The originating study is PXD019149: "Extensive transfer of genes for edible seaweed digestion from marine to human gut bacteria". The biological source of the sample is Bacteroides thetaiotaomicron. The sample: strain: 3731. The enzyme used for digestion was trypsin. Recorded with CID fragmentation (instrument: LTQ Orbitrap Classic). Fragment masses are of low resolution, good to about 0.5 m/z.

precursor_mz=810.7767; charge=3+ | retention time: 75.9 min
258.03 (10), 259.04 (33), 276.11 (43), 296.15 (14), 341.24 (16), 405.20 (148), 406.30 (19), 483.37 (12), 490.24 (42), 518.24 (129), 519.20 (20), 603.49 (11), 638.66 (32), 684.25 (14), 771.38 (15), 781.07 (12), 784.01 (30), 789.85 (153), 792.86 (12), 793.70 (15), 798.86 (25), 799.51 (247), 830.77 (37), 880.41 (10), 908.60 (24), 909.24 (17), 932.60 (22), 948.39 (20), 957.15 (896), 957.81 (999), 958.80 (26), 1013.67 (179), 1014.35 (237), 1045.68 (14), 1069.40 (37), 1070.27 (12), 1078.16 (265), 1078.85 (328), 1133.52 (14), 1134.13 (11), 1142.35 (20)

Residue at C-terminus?
K, that is, lysine.

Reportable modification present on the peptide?
Yes. To report: oxidation on M1.

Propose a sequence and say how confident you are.
M[Oxidation]QEIPGVVATETLISLEQSIKK - almost certain, 99%

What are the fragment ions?
y8: 932.60
y15²⁺: 830.77
y17²⁺: 908.60
y18²⁺: 957.15
y18³⁺: 638.66
y19²⁺: 1013.67
y20²⁺: 1078.16
y21²⁺: 1142.35
b2: 276.11
b3: 405.20
b4: 518.24
b20²⁺: 1078.85
b2-NH3: 259.04
a4: 490.24
b3 isotope: 406.30
b4 isotope: 519.20